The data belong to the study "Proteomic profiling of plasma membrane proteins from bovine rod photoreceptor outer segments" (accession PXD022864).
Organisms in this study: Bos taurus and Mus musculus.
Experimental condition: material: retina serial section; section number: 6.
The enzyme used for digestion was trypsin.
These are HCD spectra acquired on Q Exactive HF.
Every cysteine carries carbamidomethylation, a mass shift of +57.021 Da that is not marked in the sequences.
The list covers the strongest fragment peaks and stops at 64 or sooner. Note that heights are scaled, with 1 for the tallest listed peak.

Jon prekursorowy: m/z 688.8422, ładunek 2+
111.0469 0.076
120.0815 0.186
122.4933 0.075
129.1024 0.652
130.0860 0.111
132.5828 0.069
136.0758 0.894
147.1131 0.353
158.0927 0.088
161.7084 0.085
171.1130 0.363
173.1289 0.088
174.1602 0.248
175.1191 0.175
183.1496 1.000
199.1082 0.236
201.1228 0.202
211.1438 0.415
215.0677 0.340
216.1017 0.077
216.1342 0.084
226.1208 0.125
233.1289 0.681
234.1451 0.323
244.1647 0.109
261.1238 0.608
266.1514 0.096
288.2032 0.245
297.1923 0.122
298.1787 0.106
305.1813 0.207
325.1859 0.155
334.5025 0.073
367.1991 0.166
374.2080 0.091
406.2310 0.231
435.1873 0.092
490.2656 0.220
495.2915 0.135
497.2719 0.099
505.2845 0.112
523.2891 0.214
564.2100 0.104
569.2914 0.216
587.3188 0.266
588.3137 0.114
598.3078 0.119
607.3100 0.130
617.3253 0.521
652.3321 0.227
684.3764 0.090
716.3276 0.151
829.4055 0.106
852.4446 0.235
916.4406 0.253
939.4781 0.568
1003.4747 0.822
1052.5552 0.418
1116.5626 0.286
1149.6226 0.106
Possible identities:
1) YPLSSLM(ox)YTASK 99%
Molecular formula: C62H97N13O20S; Calculated monoisotopic mass: 1375.6694 Da; Mass error: +0.4 ppm; Backbone bonds with an ion: 11 of 11; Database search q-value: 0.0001; Source protein: Soluble lamin-associated protein of 75 kDa (Fam169a, Q5XG69); Position in protein: 215-226; Precursor neutral mass: 1375.670 Da
Fragment matches:
111.0469 0.076 ?
120.0815 0.186 ?
122.4933 0.075 ?
129.1024 0.652 y1-H2O
130.0860 0.111 y1-NH3
132.5828 0.069 ?
136.0758 0.894 imm Y
147.1131 0.353 y1
158.0927 0.088 ?
161.7084 0.085 ?
171.1130 0.363 ?
173.1289 0.088 ?
174.1602 0.248 ?
175.1191 0.175 ?
183.1496 1.000 ?
199.1082 0.236 ?
201.1228 0.202 ?
211.1438 0.415 ?
215.0677 0.340 ?
216.1017 0.077 ?
216.1342 0.084 y2-H2O
226.1208 0.125 ?
233.1289 0.681 a2
234.1451 0.323 y2
244.1647 0.109 ?
261.1238 0.608 b2
266.1514 0.096 ?
288.2032 0.245 ?
297.1923 0.122 ?
298.1787 0.106 int(PLS)
305.1813 0.207 y3
325.1859 0.155 ?
334.5025 0.073 ?
367.1991 0.166 ?
374.2080 0.091 b3
406.2310 0.231 y4
435.1873 0.092 int(SSLM(ox))
490.2656 0.220 ?
495.2915 0.135 ?
497.2719 0.099 ?
505.2845 0.112 ?
523.2891 0.214 ?
564.2100 0.104 ?
569.2914 0.216 y5
587.3188 0.266 ?
588.3137 0.114 ?
598.3078 0.119 y11-H2O^2
607.3100 0.130 y11^2
617.3253 0.521 ?
652.3321 0.227 y6-CH4SO
684.3764 0.090 ?
716.3276 0.151 y6
829.4055 0.106 y7
852.4446 0.235 y8-CH4SO
916.4406 0.253 y8
939.4781 0.568 y9-CH4SO
1003.4747 0.822 y9
1052.5552 0.418 y10-CH4SO
1116.5626 0.286 y10
1149.6226 0.106 ?